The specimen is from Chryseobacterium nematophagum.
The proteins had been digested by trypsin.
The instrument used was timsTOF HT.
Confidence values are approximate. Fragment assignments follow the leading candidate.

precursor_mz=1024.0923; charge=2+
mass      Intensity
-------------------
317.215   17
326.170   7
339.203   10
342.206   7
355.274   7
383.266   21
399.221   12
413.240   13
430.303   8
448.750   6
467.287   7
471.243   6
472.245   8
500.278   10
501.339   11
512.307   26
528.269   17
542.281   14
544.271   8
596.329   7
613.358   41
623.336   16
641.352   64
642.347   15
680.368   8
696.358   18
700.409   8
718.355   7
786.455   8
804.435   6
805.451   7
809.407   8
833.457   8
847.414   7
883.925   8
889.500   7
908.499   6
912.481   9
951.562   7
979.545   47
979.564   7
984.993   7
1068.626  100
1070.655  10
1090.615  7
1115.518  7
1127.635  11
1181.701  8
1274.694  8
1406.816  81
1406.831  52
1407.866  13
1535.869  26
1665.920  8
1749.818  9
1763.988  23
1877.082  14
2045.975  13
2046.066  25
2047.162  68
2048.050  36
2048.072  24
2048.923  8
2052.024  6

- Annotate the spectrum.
  y10+ (1068.626) | prec+ (2047.162) | b6+ (641.352) | y13+ (1406.831) | b9+ (979.545) | a6+ (613.358) | y14+ (1535.869) | b5+ (512.307) | y16+ (1763.988) | b4+ (383.266) | y3+ (317.215) | b6-H2O+ (623.336) | y17+ (1877.082) | y5+ (501.339) | int PQI (339.203) | y4+ (430.303) | y11+ (1181.701) | int IPD (326.170) | int IVEE (471.243)

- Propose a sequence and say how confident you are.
  GIIVEEPQIPDEIIAIVAK
ID confidence: firm, 99%